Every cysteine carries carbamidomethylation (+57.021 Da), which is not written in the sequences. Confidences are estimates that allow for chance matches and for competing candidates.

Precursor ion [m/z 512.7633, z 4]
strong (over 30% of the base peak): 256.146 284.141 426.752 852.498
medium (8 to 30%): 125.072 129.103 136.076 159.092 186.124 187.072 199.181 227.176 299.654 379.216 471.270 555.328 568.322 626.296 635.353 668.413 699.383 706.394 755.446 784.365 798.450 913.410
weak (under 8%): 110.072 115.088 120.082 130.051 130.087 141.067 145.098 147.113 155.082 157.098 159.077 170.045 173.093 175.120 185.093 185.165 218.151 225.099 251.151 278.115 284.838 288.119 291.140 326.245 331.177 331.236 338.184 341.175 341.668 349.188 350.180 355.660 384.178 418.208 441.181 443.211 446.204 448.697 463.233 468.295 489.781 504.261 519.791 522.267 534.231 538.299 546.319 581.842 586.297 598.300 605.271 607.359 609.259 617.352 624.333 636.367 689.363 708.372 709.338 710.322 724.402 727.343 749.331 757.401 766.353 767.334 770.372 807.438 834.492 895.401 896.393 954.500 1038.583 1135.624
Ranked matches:
* GKYNYTGEPWPSISHLAK, near certain
Modifications: none
Formula: C95H138N24O27
Precursor error: +3.8 ppm
Explained intensity: 72%
Species: Homo sapiens
Residues the ladder does not order: G1-K2
Ion assignments:
- y8, 852.498
- int PW, 284.141
- int PW-CO, 256.146
- y8++, 426.752
- imm(Y), 136.076
- y10+++, 379.216
- y1-H2O, 129.103
- y10++, 568.322
- y7, 755.446
- imm(W), 159.092
- y5, 555.328
- b8, 913.410
- b7, 784.365
- int PSISHL, 635.353
- int GE, 187.072
- b5, 626.296
- y6, 668.413
- b2, 186.124
- int PSISH, 522.267
- int YN, 278.115
- int TG, 159.077
- b4-NH3, 446.204
- y2, 218.151
- y9++, 519.791
- y4, 468.295
- y1, 147.113
- b4, 463.233
- imm(H), 110.072
- b6, 727.343
- int PS, 185.093
- y8-H2O, 834.492
- b7-NH3, 767.334
- b6-H2O, 709.338
- int ISH, 338.184
- b6-NH3, 710.322
- b8-H2O, 895.401
- y3, 331.236
- int YNY, 441.181
- a5, 598.300
- b6-NH3++, 355.660
- y9, 1038.583
- y1-NH3, 130.087
- y11-NH3++, 624.333
- int HL, 251.151
- int TGE, 288.119
- y10, 1135.624
- b7-H2O, 766.353
- b7-NH3++, 384.178
- int PS-CO, 157.098
- b3-H2O, 331.177
- b3, 349.188
- b8-NH3++, 448.697
- y5-NH3, 538.299
- int SH, 225.099
- int TG-H2O, 141.067
- y8+++, 284.838

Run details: The sample material stems from Homo sapiens. The protease here was trypsin. These are HCD spectra.